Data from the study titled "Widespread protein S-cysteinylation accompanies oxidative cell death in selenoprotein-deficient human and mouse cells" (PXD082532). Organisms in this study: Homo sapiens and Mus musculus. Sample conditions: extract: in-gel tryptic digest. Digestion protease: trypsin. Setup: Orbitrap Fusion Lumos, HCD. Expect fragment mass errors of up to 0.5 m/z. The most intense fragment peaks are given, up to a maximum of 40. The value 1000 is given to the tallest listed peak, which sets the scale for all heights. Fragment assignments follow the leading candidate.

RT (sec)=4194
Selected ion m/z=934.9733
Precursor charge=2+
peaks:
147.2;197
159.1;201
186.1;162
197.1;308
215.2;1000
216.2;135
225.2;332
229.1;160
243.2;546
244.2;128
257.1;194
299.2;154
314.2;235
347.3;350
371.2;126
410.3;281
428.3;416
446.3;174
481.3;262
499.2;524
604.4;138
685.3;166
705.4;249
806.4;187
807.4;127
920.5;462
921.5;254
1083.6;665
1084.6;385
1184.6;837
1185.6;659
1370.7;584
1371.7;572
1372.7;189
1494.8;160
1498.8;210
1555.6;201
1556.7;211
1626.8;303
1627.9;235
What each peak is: y1 (147.2), imm. W (159.1), a2 (215.2), b2-H2O (225.2), b2 (243.2), b3 (314.2), y3 (347.3), b4 (371.2), b5-H2O (410.3), b5 (428.3), y4 (446.3), b6-H2O (481.3), b6 (499.2), y6 (604.4), b7 (685.3), y7 (705.4), y8 (806.4), y9 (920.5), y9 isotope (921.5), y10 (1083.6), y10 isotope (1084.6), y11 (1184.6), y11 isotope (1185.6), y12 (1370.7), y12 isotope (1371.7), a15 (1494.8), y14 (1498.8), y15 (1555.6), y15 isotope (1556.7), y16 (1626.8), y16 isotope (1627.9)
Rank 1: (+42.01)-TVAGGAWTYNTTSAVTVK
Assignment confidence: 75%
Other possibilities: none
Precursor neutral mass: 1867.932 Da